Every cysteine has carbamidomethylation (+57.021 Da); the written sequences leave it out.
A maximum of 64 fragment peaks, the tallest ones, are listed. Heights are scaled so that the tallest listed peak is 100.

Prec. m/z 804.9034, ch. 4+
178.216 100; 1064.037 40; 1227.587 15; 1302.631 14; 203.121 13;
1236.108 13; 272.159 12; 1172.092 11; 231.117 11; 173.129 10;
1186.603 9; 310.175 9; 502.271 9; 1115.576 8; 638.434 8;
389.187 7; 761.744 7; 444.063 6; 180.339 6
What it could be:
  VMSAILMENTPGSENHEDIELLQK[GG]LYK (0.60)
Precursor neutral mass: 3215.584 Da
Peak identities:
- 203.12: a2
- 231.12: b2
- 272.16: SAI internal
- 310.18: y2
- 389.19: b4
- 502.27: b5
- 1064.04: y17^2
- 1227.59: b12-NH3
- 1236.11: y20^2

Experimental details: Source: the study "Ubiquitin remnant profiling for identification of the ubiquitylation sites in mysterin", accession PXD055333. The sample was obtained from Homo sapiens. Digestion enzyme: trypsin. Setup: Orbitrap Fusion Lumos, HCD.